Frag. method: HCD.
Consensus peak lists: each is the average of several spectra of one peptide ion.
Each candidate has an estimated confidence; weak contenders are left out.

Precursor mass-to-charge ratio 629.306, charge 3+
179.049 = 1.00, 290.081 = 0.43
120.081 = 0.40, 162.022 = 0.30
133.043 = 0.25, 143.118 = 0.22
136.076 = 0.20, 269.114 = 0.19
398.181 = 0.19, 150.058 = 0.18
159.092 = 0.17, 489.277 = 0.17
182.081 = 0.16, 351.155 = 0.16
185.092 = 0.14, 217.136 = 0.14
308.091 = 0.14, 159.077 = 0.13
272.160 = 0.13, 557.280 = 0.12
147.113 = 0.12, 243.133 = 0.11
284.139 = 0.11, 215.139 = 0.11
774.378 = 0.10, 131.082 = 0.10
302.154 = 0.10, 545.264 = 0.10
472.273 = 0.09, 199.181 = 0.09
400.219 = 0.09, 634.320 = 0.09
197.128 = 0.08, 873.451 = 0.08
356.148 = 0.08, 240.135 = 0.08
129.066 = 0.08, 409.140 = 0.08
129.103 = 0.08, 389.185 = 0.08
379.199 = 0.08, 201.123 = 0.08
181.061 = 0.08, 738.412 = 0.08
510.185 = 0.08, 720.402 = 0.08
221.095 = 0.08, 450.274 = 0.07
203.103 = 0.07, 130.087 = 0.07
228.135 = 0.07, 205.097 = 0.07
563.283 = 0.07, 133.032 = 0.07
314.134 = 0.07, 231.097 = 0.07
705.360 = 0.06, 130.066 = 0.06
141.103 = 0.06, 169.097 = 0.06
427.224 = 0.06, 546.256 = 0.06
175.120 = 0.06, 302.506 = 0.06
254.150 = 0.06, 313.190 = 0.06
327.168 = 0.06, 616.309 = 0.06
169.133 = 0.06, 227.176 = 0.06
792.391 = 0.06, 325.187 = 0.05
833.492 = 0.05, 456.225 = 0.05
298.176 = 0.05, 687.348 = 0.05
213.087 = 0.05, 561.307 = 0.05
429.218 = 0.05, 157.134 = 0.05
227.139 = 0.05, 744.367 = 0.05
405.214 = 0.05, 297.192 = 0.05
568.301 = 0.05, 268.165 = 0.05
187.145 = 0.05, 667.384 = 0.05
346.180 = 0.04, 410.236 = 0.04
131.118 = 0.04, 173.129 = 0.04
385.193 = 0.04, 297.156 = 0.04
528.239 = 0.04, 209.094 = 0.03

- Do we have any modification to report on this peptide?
  Affirmative: carbamidomethylation on C18.

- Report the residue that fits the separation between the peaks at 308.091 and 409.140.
  Spacing 101.049 -> threonine (T), residue mass 101.048.

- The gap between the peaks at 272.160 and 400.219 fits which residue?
  A residue mass of 128.059, that of glutamine (Q), matches the observed gap of 128.059.

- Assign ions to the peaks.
  - y1 +C(+57.02), 179.049
- y2 +E, 308.091
- y3 +T, 409.140
- y4 +T, 510.185
- b2 +SA, 159.077
- b3 +L, 272.160
- b4 +Q, 400.219
- b5 +Y, 563.283
- b6 +A, 634.320
- b7 +A, 705.360
- b8 +S, 792.391
- y2-H2O, 290.081
- b3-H2O, 254.150
- b5-NH3, 546.256
- b6-H2O, 616.309
- b7-H2O, 687.348
- b8-H2O, 774.378
- b9-H2O, 873.451
- a2, 131.082
- internal VAG, 228.135
- internal GLM, 302.154
- internal ALQ, 313.190
- internal MIT, 346.180
- internal LQY, 405.214
- immonium C(cam), 133.043
- immonium Y, 136.076

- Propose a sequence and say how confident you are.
  #1 SALQYAASVAGLMITTEC(+57.02) [99%]